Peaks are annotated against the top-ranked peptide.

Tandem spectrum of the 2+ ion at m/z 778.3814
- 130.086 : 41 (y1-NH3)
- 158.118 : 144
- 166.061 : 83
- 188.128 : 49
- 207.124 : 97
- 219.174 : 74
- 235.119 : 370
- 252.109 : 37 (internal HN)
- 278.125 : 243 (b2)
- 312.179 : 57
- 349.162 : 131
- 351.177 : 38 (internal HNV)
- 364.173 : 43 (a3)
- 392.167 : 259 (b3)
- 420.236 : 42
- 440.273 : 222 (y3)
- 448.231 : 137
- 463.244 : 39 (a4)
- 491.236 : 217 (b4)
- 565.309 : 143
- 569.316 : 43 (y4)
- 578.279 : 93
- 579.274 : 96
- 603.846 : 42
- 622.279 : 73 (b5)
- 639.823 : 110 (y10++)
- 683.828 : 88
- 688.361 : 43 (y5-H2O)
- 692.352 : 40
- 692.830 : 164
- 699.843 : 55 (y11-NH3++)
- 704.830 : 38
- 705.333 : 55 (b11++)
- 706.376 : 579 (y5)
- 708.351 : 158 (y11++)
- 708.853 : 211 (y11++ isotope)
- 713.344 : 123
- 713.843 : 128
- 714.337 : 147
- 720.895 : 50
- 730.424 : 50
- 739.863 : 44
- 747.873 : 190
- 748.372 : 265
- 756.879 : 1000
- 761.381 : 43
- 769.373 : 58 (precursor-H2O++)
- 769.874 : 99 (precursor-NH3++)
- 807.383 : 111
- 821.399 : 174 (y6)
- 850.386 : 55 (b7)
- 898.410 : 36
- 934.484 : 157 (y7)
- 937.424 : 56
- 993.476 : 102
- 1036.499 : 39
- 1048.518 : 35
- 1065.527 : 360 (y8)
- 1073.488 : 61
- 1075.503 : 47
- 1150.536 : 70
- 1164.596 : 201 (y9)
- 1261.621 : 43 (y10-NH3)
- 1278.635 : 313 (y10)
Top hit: [Carbamyl]-PHNVMIDHEHRK 0.99
Modifications: carbamylation on the N-terminus; Formula: C65H102N24O19S; Monoisotopic mass: 1554.7474 Da; Mass error: +0.6 ppm; Backbone bonds with an ion: 10 of 11; Neutral mass: 1554.748 Da; Order not shown by the fragments: H10-R11

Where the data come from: Taxonomy: Homo sapiens. Digestion protease: trypsin. Ion dissociation was performed by HCD.